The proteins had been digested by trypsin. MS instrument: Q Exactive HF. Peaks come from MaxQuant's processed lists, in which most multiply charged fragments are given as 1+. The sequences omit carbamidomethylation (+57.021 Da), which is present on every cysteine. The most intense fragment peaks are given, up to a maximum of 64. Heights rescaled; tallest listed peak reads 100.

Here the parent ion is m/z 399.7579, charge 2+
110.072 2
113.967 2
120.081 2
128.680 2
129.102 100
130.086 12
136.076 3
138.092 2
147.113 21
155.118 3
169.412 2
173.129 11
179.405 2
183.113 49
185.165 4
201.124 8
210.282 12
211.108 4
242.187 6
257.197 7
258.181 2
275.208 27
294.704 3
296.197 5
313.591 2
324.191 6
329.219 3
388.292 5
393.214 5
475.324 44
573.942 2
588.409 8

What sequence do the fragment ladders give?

The precursor at m/z 399.7579, charge 2+, has a neutral mass of 797.501 Da.

y ladder as read from the C-terminus, with water plus a proton (19.018) as the base:
y1 147.113: +128.095 = K
y2 275.208: +128.095 = K
y3 388.292: +113.084 = L/I
y4 475.324: +87.032 = S
y5 588.409: +113.085 = L/I
From the end of the y ladder to the whole peptide (MH+): 210.10 = a stretch of undetermined residues

b series, N-terminal residue first, counted from a proton (1.007):
b? 211.108: +210.101 = a stretch of undetermined residues
b? 324.191: +113.083 = L/I

From these steps alone: (210.101 Da)LSLKK. Read L as L or I.

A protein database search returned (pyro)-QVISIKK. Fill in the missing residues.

Gap 210.101 -> (pyro)-QV (210.100)
Total: 797.501 Da calculated, 797.501 Da from the precursor.

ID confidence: 0.99
Peak labels:
y1-18: 129.102
y1-17: 130.086
y1: 147.113
int. IS-28: 173.129
a2: 183.113
int. IS: 201.124
b2: 211.108
int. IK: 242.187
y2-18: 257.197
y2-17: 258.181
y2: 275.208
a3: 296.197
b3: 324.191
int. SIK: 329.219
y3: 388.292
b4-18: 393.214
y4: 475.324
y5: 588.409